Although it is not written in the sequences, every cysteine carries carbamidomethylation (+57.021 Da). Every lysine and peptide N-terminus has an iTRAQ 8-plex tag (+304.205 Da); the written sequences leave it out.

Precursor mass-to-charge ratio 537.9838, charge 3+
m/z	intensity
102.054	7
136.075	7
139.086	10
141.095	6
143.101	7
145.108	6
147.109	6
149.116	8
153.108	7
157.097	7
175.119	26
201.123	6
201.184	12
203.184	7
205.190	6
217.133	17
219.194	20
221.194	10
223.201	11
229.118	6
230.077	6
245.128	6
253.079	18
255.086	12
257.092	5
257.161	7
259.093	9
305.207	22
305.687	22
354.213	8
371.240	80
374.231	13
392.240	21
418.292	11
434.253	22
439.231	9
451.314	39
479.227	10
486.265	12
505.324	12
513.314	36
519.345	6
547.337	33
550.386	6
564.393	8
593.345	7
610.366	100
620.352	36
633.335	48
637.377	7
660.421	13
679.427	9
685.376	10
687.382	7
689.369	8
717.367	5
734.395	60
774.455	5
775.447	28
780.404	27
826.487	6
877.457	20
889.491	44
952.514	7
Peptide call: ELLDNLPPQLR (99%)
Formula: C65[13C]7H122N19[15N]O21
Calculated mass: 1610.9299 Da
Precursor error: -0.2 ppm
Matched intensity: 33%
Backbone bonds with an ion: 8 of 10
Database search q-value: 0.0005
Protein match: Plastid lipid-associated protein/fibrillin conserved domain-containing protein (PTTT1_LOCUS54028, A0A8J9SJ76)
Position in protein: 182-192
Taxon: Phaeodactylum tricornutum
Precursor neutral mass: 1610.930 Da
Residues whose order the peaks leave open: P8-L10
Explained peaks: y5 610.37; b5 889.49; y4 513.31; b2 547.34; b4 775.45; y1 175.12; y5++ 305.69; b1 434.25; b3 660.42; y5-NH3 593.35; y8 952.51; imm E 102.05; y4++ 257.16; a2 519.35

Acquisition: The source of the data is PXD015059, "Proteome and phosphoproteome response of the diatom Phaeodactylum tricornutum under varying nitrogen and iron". The sample was sourced from Phaeodactylum tricornutum. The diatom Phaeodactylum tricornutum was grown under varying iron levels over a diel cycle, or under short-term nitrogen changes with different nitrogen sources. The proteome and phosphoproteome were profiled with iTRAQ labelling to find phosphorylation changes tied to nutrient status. Sample details: material: cells. Protease: trypsin. Recorded on LTQ Orbitrap Velos.